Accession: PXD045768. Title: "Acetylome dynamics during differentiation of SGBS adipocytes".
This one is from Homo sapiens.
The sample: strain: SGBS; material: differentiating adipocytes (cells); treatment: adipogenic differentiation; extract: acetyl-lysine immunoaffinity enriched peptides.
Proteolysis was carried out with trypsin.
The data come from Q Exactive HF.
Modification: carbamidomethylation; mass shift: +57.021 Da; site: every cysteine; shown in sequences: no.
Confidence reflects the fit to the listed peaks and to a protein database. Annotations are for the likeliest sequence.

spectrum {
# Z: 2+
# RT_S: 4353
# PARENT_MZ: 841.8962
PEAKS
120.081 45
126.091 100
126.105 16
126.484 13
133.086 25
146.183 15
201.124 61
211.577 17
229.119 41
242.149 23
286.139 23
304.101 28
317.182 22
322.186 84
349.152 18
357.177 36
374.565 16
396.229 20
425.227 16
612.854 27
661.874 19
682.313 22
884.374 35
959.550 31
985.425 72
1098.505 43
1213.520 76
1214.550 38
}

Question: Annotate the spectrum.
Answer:
imm(F): 120.081
imm(K(ac)-NH3): 126.091
a2: 201.124
b2: 229.119
int. AK[Acetyl]: 242.149
int. K[Acetyl]D: 286.139
y2: 322.186
int. AK[Acetyl]D: 357.177
y6: 682.313
y8: 884.374
y9: 985.425
y10: 1098.505
y11: 1213.520

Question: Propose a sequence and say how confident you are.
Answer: DLAK[Acetyl]DITSDTSGDFR
Posterior probability: 0.99